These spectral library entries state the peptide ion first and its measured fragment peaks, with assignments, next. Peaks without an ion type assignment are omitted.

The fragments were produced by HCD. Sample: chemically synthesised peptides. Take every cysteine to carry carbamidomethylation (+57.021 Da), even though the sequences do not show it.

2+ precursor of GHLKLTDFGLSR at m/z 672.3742
110.071	19 "imm. H"
175.119	30 "y1"
195.088	60 "b2"
308.171	77 "b3"
549.351	21 "b5"
575.334	32 "y10^2"
579.325	100 "y5"
694.357	19 "y6"
765.428	92 "b7"
795.402	68 "y7"
908.494	59 "y8"
1149.681	29 "y10"
Posterior probability: 99%